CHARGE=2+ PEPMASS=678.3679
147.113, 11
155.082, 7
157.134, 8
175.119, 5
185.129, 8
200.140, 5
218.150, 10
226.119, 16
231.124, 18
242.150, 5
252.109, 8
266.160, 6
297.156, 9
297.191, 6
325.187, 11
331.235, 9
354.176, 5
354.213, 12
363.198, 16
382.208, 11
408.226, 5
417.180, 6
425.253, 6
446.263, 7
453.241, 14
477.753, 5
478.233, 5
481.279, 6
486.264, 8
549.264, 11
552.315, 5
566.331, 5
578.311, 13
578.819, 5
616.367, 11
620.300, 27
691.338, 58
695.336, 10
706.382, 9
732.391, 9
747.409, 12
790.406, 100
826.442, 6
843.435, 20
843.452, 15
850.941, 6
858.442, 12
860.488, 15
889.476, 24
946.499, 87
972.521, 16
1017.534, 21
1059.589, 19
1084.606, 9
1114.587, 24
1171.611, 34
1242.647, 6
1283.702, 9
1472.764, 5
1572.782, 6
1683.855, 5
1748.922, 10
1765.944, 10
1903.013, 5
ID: IAGPAGVVAAADSTR
Match probability: 0.99
Modified residues: none; Chemical formula: C57H98N18O20; Calculated monoisotopic mass: 1354.7205 Da; Error: +0.6 ppm; Intensity explained: 54%; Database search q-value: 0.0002; From protein: ATP-grasp domain-containing protein (SRIMR7_39975, A0ABY3ZES8); Residues: 200-214; Taxon: Streptomyces rimosus; Stretches of unproven order: A11-D12, S13-T14
Annotation: 155.082 is internal GP | 157.134 is a2 | 175.119 is y1 | 185.129 is b2 | 226.119 is internal AGP | 242.150 is b3 | 297.156 is internal AGPA | 325.187 is internal PAGV | 363.198 is y3 | 549.264 is y5 | 566.331 is b7 | 620.300 is y6 | 691.338 is y7 | 790.406 is y8 | 889.476 is y9 | 946.499 is y10 | 1017.534 is y11 | 1114.587 is y12 | 1171.611 is y13 | 1242.647 is y14

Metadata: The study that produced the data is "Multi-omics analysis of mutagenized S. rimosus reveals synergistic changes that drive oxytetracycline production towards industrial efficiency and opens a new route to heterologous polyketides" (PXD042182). The sample material stems from Streptomyces rimosus subsp. rimosus. Protease: trypsin. Spectrometer: Q Exactive HF. Where isotope peaks gave a fragment's charge, it was converted to its singly charged m/z.